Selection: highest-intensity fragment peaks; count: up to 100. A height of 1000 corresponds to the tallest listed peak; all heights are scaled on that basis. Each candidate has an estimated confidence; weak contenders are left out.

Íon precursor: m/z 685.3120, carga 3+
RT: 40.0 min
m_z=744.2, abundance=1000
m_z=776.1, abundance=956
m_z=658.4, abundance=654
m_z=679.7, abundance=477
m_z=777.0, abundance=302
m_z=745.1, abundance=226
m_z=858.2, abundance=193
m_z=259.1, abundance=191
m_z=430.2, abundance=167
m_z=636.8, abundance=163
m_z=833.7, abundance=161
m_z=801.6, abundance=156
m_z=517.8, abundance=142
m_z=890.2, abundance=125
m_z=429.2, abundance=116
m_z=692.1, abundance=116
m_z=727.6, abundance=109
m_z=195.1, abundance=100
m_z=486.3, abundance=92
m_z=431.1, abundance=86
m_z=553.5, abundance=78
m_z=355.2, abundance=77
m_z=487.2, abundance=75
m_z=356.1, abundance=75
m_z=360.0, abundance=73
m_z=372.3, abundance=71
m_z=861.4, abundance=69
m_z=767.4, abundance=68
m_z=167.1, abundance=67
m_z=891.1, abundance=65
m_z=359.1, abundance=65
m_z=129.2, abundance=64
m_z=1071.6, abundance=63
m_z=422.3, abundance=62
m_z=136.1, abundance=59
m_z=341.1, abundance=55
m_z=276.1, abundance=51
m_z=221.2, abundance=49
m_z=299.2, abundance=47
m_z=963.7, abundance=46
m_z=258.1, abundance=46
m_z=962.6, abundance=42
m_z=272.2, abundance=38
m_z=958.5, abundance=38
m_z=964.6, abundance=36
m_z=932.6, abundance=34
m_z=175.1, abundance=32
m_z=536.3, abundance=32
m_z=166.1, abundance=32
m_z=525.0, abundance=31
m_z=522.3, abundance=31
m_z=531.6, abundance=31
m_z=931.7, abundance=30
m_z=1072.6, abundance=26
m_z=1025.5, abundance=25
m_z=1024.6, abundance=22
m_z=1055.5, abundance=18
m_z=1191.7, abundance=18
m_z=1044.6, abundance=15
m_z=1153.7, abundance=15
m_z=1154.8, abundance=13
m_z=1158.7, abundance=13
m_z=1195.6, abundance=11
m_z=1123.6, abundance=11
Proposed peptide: QM(ox)LDPANYGTGM(ox)ERWPR - confident
Molecular formula: C87H132N26O28S2
Mass error: -0.2 ppm
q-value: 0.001
Source protein: Proliferation marker protein Ki-67 (MKI67, P46013)
Location: 2048-2064
Taxon: Homo sapiens
Neutral mass: 2052.914 Da
Stretches of unproven order: N7-Y8, T10-W15
Fragment ions: 136.1 Imm-Y, 175.1 y1, 195.1 b3++, 258.1 b2-H2O, 259.1 b2-NH3, 272.2 y2, 276.1 b2, 486.3 b4-H2O, 517.8 y13+++, 525.0 y8++, 553.5 y9++, 636.8 y16-H2O+++, 679.7 p-H2O+++, 692.1 y11++, 727.6 y12++, 776.1 y13++, 833.7 y14++, 890.2 y15++, 963.7 y16++

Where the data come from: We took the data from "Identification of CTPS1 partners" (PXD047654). The sample originates from Homo sapiens. Conditions of this sample: strain: HEK293T; material: cells; extract: GFP-Trap immunoprecipitate, on-bead tryptic digest. The digestion used trypsin. Note that the data were acquired on Orbitrap Fusion with HCD fragmentation. Low-resolution MS/MS; allow 0.5 m/z on fragment masses.